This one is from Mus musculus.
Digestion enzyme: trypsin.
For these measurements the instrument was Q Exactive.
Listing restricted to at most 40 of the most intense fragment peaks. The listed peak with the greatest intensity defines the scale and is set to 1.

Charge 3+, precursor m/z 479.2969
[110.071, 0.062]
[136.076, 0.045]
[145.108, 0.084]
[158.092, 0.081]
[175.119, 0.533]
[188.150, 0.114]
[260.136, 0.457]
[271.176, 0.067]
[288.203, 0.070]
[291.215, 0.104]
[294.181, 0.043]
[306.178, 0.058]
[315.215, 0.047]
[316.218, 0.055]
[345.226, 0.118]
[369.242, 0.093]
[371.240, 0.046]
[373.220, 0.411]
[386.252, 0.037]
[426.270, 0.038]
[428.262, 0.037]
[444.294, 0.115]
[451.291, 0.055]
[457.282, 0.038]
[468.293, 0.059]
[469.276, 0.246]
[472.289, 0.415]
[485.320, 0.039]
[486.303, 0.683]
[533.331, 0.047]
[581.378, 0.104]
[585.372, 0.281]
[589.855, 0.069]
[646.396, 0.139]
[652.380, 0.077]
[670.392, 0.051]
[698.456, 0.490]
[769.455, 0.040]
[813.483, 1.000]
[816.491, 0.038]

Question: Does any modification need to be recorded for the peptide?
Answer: Yes, modified as follows: an iTRAQ 4-plex tag on the N-terminus.

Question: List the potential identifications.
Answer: [iTRAQ4plex]-LQVVDRPLPVR - high, 90%

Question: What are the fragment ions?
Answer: y1 at 175.119, y3 at 371.240, y5 at 581.378, y6 2+ at 369.242, y10 2+ at 589.855, b2 at 386.252, b3 at 485.320, b6 2+ at 428.262, b8 2+ at 533.331, y1-NH3 at 158.092, b3-NH3 at 468.293, tag ion at 145.108

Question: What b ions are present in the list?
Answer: b2, b3, b6 and b8.

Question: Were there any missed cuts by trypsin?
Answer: Zero missed sites.